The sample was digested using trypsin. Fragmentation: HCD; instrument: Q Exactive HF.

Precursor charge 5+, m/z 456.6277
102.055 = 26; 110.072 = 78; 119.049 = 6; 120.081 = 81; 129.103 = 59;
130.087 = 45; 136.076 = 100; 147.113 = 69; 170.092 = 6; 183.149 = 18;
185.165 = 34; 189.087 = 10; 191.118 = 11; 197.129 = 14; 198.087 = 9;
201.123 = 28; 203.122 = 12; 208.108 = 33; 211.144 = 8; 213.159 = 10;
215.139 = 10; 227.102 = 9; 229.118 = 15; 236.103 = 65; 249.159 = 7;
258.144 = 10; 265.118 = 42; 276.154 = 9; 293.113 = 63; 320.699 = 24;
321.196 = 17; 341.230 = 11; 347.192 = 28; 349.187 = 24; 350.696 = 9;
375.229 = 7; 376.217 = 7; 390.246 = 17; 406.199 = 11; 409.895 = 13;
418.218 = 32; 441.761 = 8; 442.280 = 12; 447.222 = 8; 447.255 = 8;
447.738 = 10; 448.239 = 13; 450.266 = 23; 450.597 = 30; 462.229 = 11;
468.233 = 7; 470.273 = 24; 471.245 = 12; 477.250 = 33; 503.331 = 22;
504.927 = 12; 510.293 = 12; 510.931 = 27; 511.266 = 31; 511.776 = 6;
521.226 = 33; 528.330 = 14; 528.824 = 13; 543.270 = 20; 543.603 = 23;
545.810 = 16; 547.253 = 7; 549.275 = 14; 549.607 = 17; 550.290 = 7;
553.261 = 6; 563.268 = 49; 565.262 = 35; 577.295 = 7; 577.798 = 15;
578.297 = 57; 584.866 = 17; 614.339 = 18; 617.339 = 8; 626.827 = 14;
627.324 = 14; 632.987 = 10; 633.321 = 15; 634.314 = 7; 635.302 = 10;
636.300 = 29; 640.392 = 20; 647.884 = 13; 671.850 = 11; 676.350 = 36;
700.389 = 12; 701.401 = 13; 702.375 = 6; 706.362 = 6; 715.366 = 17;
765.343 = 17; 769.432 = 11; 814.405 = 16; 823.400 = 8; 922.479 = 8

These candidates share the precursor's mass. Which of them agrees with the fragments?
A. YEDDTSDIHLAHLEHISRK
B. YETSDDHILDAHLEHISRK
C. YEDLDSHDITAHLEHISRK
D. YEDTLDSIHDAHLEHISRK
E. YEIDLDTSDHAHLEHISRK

E.

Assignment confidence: 99%
Identified fragments: immonium E 102.055, immonium H 110.072, y1-H2O 129.103, y1-NH3 130.087, immonium Y 136.076, y1 147.113, a2 265.118, b2 293.113, y5^2 320.699, y6-H2O^2 376.217, y3 390.246, b3 406.199, y10^3 409.895, y7^2 441.761, y11^3 448.239, internal EIDL 471.245, y12^3 477.250, y4 503.331, y8^2 510.293, y13^3 510.931, y13^3 iso1 511.266, b4 521.226, y9^2 545.810, b14^3 547.253, y14^3 549.275, y14^3 iso1 549.607, y10^2 614.339, b5 634.314, y5 640.392, y11^2 671.850, y12-H2O^2 706.362, y12^2 715.366, y6 769.432, y14-H2O^2 814.405, y14^2 823.400